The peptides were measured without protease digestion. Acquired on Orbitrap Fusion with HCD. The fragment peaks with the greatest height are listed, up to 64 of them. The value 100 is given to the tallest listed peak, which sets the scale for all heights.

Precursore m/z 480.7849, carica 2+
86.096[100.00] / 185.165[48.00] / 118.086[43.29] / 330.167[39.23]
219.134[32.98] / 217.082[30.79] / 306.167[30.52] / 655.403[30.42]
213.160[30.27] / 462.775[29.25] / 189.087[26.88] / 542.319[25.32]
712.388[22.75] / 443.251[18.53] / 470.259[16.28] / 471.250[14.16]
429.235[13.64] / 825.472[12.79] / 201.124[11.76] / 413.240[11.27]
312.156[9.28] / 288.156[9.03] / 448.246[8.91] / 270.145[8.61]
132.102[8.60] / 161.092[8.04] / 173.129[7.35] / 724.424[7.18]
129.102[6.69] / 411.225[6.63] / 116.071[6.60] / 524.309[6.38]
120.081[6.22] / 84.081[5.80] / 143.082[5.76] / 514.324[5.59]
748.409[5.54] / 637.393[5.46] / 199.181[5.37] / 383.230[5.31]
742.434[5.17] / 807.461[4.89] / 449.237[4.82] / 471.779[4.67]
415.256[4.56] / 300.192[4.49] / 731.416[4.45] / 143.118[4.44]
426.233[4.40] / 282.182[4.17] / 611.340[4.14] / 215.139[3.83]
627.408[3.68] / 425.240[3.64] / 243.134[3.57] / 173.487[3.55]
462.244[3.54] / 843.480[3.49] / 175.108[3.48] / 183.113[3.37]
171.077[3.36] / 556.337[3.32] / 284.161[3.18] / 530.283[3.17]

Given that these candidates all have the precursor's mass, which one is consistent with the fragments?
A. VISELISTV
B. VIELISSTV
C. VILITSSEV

Answer: A
Matched b and y ions stand at 11 for A, 8 for B and 5 for C.

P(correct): 99%
Ion assignments: [(86.10, "immonium L/I"), (118.09, "y(1)"), (161.09, "internal ST-28"), (171.08, "internal ST-18"), (185.17, "a(2)"), (189.09, "internal ST"), (201.12, "y(2)-18"), (213.16, "b(2)"), (215.14, "internal EL-28"), (217.08, "internal SE"), (219.13, "y(2)"), (243.13, "internal EL"), (282.18, "b(3)-18"), (288.16, "y(3)-18"), (300.19, "b(3)"), (306.17, "y(3)"), (312.16, "internal ISE-18"), (330.17, "internal ISE"), (411.23, "b(4)-18"), (415.26, "internal LIST"), (429.24, "b(4)"), (443.25, "internal ISEL"), (471.78, "prec-18^2"), (514.32, "y(5)-18"), (524.31, "b(5)-18"), (542.32, "b(5)"), (627.41, "a(6)"), (637.39, "b(6)-18"), (655.40, "b(6)"), (724.42, "b(7)-18"), (742.43, "b(7)"), (748.41, "y(7)"), (825.47, "b(8)-18"), (843.48, "b(8)")]